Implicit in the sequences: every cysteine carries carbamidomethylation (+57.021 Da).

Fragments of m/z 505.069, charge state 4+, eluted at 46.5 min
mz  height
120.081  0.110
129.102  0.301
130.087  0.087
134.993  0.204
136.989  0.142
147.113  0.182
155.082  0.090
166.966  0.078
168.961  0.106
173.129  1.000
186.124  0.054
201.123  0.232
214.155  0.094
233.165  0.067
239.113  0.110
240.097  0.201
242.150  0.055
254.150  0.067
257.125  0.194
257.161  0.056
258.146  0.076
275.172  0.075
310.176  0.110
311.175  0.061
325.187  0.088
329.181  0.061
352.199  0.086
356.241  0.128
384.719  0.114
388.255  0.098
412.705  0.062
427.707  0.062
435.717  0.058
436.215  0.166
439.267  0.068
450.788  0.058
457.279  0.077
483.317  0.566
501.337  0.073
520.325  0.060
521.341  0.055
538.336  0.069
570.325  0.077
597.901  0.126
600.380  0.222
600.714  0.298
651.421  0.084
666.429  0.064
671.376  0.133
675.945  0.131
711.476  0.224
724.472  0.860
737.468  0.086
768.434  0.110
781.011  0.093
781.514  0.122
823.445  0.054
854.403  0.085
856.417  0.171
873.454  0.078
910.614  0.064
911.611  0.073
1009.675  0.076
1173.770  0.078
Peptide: TVQQIPGVGKVKAPLLLQK
How sure: very high, 99%
Modified residues: none; Elemental formula: C93H165N25O24; Theoretical neutral mass: 2016.2459 Da; Matched intensity: 61%; Bond coverage: 13 of 18; Source protein: Fanconi anemia core complex-associated protein 24 (FAAP24, Q9BTP7); Position in protein: 162-180
Identified fragments: y1-H2O 129.102, y1-NH3 130.087, y1 147.113, PG internal 155.082, a2 173.129, GK internal 186.124, b2 201.123, QI-CO internal 214.155, QI internal 242.150, PGV internal 254.150, QQ internal 257.125, y2-H2O 257.161, y2-NH3 258.146, y2 275.172, b3-H2O 311.175, b3 329.181, y6 2+ 356.241, y3 388.255, PGVGK internal 439.267, y14 3+ 483.317, y4 501.337, PGVGKV internal 538.336, b5 570.325, y11 2+ 597.901, y13 2+ 675.945, y6 711.476, y14 2+ 724.472, y15 2+ 781.011, y15 2+ isotope 781.514, y8 910.614, y8 isotope 911.611, y9 1009.675

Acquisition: The origin of the sample is Homo sapiens. Proteolysis: trypsin. The spectra were recorded with HCD fragmentation.